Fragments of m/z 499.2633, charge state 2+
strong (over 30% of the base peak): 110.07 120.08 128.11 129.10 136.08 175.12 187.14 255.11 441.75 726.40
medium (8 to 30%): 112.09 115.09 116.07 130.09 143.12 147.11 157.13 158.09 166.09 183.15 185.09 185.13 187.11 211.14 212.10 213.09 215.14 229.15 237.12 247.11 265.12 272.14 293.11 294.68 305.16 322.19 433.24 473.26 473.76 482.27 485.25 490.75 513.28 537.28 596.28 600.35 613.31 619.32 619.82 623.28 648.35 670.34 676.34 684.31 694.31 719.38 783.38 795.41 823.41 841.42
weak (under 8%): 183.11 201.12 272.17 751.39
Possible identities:
1) DRLQYFR (prob. 99%)
Modifications: none; Formula: C45H68N14O12; Precursor mass error: -2.1 ppm; Matched intensity: 47%; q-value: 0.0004; From protein: Ras GTPase-activating-like protein IQGAP1 (IQGAP1, P46940); Location: 827-833; Precursor neutral mass: 996.512 Da; Residues whose order the peaks leave open: none
Ion assignments: 175.12 = y1, 441.75 = y6++, 136.08 = imm Y, 120.08 = imm F, 726.40 = y5, 255.11 = b2-NH3, 322.19 = y2, 158.09 = y1-NH3, 613.31 = y4, 676.34 = b5, 112.09 = imm R-NH3, 795.41 = a6, 648.35 = a5, 513.28 = b4, 485.25 = y3, 433.24 = y6-NH3++, 490.75 = precursor-NH3++, 823.41 = b6, 305.16 = y2-NH3, 596.28 = y4-NH3, 272.14 = b2

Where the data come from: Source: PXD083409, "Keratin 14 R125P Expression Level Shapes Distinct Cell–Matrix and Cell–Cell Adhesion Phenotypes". This one is from Homo sapiens. Sample details: material: integrin adhesion complexes from keratinocytes; time: 72 h culture; extract: DTBP-crosslinked integrin adhesion complex isolation, in-gel trypsin digestion. The proteins were cleaved with trypsin. The mass spectrometer used for acquisition was Q Exactive HF.